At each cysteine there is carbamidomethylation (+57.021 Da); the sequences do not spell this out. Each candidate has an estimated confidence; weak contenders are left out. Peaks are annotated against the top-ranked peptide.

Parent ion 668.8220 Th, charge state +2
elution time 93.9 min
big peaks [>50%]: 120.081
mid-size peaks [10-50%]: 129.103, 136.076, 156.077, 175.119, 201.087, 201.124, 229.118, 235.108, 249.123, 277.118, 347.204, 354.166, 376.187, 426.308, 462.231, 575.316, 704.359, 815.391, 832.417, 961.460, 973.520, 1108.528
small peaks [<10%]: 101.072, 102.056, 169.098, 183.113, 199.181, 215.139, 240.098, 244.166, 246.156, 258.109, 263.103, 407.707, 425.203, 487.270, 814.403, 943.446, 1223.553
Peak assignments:
ion	m/z
y1	175.119
y2	246.156
y3	347.204
y4	462.231
y5	575.316
y6	704.359
y7	832.417
y8	961.460
y9	1108.528
y10	1223.553
b2	229.118
b3	376.187
y7-18	814.403
y7-17	815.391
y7-18^2	407.707
y8-18	943.446
a2	201.124
int DF-28	235.108
int EQ-18	240.098
int FE-28	249.123
int EQ	258.109
int DF	263.103
int FE	277.118
Imm-Q	101.072
Imm-E	102.056
Imm-F	120.081
Candidate: IDFEQELDTAR
Confidence in the match: 0.50
Runners-up: LDFEQEIDTAR 0.50
The sequence fits with Ile and with Leu.
Precursor neutral mass: 1335.629 Da

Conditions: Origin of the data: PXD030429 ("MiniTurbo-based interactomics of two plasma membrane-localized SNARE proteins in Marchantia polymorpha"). The analysed material came from Marchantia polymorpha. Protease used: trypsin. Fragmentation was carried out by HCD, with Q Exactive as the instrument.